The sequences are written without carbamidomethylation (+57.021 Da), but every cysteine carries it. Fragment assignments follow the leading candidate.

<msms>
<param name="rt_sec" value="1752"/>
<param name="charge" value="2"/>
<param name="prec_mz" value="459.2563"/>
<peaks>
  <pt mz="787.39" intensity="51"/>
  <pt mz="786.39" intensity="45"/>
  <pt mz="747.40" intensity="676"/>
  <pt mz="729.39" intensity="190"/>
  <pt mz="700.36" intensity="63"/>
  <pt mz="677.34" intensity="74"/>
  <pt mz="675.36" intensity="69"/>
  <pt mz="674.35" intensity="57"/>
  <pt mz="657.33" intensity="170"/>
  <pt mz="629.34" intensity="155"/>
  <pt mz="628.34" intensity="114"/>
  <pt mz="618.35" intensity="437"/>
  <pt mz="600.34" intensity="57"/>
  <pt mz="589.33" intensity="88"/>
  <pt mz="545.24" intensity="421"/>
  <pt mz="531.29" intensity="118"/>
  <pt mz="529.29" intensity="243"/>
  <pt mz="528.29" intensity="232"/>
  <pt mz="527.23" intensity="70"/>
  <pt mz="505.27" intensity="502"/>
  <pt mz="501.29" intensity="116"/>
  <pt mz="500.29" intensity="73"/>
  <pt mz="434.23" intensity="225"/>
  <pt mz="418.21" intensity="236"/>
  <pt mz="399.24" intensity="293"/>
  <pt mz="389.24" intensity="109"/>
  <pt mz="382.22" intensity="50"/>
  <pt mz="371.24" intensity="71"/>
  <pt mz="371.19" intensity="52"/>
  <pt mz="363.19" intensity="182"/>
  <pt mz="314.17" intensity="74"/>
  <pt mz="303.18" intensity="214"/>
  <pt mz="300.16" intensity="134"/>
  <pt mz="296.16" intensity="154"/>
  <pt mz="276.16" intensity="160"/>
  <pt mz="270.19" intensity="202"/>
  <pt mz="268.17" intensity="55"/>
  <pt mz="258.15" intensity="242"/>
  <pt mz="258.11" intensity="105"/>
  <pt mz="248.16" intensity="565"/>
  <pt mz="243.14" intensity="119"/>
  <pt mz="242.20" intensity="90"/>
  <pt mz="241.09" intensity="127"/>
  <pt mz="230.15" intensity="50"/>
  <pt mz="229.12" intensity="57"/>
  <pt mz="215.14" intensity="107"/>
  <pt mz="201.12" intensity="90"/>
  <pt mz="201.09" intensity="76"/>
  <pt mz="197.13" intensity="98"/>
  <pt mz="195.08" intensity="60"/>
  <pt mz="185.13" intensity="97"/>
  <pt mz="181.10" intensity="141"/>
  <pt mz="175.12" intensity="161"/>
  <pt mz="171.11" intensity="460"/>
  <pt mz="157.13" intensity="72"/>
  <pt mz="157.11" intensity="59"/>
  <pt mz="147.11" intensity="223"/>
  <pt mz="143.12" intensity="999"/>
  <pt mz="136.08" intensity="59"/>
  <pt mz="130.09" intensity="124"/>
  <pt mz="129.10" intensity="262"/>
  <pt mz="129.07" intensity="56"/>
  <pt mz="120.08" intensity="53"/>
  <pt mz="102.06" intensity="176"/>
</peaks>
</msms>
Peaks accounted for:
- y1+ +K, 147.11
- y2+ +T, 248.16
- y3+ +N(+0.98), 363.19
- y4+ +A, 434.23
- y5+ +A, 505.27
- y6+ +L, 618.35
- y7+ +E, 747.40
- b2+ +AV, 171.11
- b3+ +E, 300.16
- y1-H2O+, 129.10
- y1-NH3+, 130.09
- y2-H2O+, 230.15
- y6-H2O+, 600.34
- y7-H2O+, 729.39
- a2+, 143.12
- int. LA-CO, 157.13
- int. LA, 185.13
- int. VE-CO, 201.12
- int. EL-CO, 215.14
- int. VE, 229.12
- int. EL, 243.14
- int. AAN(+0.98), 258.11
- int. ELA-H2O, 296.16
- int. ELA, 314.17
- int. LAAN(+0.98), 371.19
- imm E, 102.06
Top candidate: AVELAAN(+0.98)TK
Est. probability: 0.99
Monoisotopic mass: 916.4866 Da; Precursor mass error: +12.5 ppm; Matched intensity: 56%; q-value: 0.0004; Protein's organism: Homo sapiens; Observed mass: 916.498 Da; Residues whose order the peaks leave open: A1-V2

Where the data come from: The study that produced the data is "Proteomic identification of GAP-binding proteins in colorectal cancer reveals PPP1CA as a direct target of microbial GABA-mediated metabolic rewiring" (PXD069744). Species: Homo sapiens. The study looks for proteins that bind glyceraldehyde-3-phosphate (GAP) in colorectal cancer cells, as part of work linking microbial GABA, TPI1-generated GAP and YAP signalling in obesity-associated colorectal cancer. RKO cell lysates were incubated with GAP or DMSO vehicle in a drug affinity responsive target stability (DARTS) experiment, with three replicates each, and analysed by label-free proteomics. Experimental condition: strain: RKO; material: cell lysate; health: colorectal cancer; treatment: glyceraldehyde 3-phosphate. Protease for the digest: trypsin. Recorded with HCD fragmentation (instrument: Orbitrap Fusion Lumos).